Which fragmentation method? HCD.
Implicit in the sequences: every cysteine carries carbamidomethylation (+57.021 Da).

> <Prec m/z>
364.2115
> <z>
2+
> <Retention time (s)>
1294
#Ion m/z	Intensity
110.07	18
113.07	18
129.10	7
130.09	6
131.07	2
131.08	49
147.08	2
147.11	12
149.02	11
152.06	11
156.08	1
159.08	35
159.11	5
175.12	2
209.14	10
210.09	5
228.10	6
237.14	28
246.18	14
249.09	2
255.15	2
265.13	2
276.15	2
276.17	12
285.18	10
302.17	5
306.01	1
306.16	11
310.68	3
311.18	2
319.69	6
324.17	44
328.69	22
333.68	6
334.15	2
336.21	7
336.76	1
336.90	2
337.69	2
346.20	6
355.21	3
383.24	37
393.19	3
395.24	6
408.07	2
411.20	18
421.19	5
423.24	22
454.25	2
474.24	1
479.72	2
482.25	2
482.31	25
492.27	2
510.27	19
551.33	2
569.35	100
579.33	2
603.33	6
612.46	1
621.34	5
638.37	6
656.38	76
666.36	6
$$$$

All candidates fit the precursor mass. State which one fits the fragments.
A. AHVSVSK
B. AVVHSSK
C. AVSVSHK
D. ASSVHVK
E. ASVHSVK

It is D, ASSVHVK.

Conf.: 99%
Interpreted peaks:
569.35,y5
656.38,y6
131.08,a2
324.17,int SVH
383.24,y3
159.08,b2
237.14,int VH
482.31,y4
328.69,y6²⁺
423.24,int SVHV
110.07,Imm-H
411.20,int SSVH
246.18,y2
276.17,y5-H2O²⁺
147.11,y1
306.16,int SVH-H2O
209.14,int VH-CO
285.18,y5²⁺
129.10,y1-H2O
336.21,int VHV
228.10,b3-H2O
130.09,y1-NH3
638.37,y6-H2O
319.69,y6-H2O²⁺
355.21,precursor-H2O²⁺
551.33,y5-H2O